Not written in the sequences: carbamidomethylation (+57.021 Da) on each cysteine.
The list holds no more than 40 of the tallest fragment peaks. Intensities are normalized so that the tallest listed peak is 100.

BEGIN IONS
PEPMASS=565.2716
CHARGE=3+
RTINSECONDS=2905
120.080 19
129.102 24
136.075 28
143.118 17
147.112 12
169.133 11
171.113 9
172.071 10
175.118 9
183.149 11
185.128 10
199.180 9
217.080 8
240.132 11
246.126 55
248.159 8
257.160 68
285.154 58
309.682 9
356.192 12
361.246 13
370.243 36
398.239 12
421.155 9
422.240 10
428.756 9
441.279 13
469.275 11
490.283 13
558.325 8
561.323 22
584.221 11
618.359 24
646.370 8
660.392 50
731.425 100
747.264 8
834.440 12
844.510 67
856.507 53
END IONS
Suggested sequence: M(+15.99)LCYYLSEPVFQK - 0.98
Modified residues: oxidation on M1
Theoretical neutral mass: 1692.7892 Da
Matched intensity: 26%
Cleavages seen: 6 of 12
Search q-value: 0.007
From protein: Puromycin-sensitive aminopeptidase (pam-1, Q4TT88)
Position in protein: 472-484
Peak labels: y1 (147.112), y3 (422.240), y5 (618.359), y5++ (309.682), y7 (834.440), b3 (421.155), b4 (584.221), y1-H2O (129.102), y2-H2O (257.160), imm(F) (120.080), imm(Y) (136.075)

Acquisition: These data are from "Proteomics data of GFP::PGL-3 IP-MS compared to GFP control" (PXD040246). The sample is from Caenorhabditis elegans. Sample details: material: embryos; treatment: heat stress (26 °C); extract: GFP-Trap immunoprecipitation. Proteins were subjected to digestion with trypsin. These are HCD spectra acquired on Orbitrap Exploris 480.